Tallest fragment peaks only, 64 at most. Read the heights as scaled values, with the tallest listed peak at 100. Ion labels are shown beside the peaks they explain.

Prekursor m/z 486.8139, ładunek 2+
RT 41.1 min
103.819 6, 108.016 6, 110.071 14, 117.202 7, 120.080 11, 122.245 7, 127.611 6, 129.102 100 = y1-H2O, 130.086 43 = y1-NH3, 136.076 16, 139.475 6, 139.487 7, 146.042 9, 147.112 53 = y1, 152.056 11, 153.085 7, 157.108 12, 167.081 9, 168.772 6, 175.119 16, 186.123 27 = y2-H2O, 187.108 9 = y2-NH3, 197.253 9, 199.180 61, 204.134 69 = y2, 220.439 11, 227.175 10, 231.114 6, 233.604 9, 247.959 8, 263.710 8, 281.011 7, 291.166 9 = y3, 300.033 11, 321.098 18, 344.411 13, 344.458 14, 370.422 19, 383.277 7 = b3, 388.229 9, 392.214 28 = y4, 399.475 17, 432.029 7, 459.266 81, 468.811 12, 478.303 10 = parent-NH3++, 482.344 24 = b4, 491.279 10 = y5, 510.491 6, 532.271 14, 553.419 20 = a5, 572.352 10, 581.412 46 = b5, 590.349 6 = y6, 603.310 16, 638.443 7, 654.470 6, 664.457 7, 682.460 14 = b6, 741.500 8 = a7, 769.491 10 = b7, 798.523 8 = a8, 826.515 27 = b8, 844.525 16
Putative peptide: RIIVVTSGK
P(correct): 99%
PTMs: none
Chemical formula: C43H81N13O12
Monoisotopic mass: 971.6128 Da
Precursor error: +0.5 ppm
Matched intensity: 48%
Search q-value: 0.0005
Measured neutral mass: 971.613 Da
Specificity: one end was not made by the enzyme
Residues whose order the peaks leave open: R1-I3

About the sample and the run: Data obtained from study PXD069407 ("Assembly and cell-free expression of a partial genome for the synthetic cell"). The sample: material: cell-free expression reaction (PURE system); time: 16 h at 37 °C; extract: tryptic digest. Proteins were cut into peptides with trypsin. Data were collected on Q Exactive.